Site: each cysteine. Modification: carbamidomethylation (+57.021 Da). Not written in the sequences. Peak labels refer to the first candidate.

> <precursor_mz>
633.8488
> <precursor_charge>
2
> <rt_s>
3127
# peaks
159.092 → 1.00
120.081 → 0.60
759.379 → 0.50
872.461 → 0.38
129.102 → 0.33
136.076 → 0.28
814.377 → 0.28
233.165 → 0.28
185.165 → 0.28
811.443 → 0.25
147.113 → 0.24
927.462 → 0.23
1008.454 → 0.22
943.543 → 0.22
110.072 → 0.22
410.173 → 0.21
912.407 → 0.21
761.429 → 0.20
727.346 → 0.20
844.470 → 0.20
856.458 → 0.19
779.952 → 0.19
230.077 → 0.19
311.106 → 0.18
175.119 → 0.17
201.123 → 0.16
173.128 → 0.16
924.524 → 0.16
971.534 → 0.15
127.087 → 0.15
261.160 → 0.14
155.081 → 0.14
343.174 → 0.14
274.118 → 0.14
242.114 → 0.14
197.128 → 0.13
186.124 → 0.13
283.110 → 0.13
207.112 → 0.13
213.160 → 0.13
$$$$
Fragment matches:
  175.119 y1+
  811.443 y7+
  924.524 y8+
  343.174 b3+
  129.102 a2+
  110.072 imm H
  159.092 imm W
Plausible peptides:
#1 GVWLDSLIHAR - 90%
Formula: C58H91N17O15; Theoretical neutral mass: 1265.6881 Da; Mass error: -4.0 ppm; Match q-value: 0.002; Protein's organism: Psylliodes chrysocephalus; Neutral mass: 1265.683 Da; Residues the ladder does not order: G1-W3, D5-A10

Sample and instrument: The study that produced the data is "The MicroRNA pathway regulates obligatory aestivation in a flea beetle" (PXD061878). Sample from Psylliodes chrysocephalus. Sample details: material: whole body, adult females (pool of 4). Digestion: trypsin. Spectra were acquired by HCD fragmentation; the instrument was Q Exactive.